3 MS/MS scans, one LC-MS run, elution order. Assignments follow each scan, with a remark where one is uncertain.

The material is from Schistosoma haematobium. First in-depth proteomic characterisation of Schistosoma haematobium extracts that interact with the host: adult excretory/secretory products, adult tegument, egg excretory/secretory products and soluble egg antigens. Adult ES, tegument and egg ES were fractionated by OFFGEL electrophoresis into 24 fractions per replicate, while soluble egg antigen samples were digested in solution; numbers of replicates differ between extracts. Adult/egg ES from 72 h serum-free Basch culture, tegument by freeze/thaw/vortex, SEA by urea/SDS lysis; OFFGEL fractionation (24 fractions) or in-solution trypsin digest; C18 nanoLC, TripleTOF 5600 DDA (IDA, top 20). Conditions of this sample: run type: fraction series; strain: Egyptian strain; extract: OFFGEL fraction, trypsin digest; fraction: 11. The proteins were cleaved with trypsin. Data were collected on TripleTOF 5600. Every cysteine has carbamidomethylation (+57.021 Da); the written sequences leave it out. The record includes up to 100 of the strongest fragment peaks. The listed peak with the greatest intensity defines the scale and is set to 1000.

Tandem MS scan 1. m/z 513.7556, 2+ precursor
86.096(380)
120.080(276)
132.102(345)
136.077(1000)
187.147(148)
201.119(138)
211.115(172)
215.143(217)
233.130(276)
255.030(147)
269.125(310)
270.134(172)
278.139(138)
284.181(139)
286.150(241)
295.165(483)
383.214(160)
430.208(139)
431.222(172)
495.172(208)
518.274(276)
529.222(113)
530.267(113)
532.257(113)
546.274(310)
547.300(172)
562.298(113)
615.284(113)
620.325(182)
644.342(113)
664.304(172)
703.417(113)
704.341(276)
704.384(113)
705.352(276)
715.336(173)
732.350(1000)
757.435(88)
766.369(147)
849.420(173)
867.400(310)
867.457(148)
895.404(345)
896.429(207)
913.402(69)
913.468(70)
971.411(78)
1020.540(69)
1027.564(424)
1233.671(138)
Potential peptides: not identified
Observed mass: 1025.497 Da

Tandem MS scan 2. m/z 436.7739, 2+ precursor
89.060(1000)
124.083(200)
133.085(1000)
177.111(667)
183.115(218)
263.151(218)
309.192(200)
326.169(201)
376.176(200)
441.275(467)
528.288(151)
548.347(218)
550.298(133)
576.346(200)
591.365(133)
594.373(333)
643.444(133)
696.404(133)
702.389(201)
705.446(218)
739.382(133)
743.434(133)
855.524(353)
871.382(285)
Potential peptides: none found
Observed mass: 871.533 Da

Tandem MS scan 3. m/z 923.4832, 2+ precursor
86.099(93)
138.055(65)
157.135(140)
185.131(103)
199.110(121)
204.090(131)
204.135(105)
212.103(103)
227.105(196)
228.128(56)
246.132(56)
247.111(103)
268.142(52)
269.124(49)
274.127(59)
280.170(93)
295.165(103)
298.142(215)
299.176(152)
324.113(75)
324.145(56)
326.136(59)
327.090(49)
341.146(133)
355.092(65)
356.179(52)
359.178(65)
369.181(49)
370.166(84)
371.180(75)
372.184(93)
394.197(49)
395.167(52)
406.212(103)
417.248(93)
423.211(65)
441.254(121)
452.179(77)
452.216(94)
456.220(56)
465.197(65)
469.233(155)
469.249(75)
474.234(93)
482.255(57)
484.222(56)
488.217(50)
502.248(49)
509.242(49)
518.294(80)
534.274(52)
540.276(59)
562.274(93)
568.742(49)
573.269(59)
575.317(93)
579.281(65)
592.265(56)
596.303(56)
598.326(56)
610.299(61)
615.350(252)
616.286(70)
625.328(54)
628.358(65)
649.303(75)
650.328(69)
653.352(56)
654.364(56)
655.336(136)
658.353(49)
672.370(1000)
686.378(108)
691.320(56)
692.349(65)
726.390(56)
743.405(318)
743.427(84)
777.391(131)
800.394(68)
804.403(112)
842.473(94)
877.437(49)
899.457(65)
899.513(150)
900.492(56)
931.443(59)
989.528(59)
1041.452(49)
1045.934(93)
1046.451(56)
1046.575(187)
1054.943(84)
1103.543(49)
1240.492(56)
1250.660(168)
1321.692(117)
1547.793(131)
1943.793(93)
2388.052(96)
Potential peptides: unidentified
Observed mass: 1844.952 Da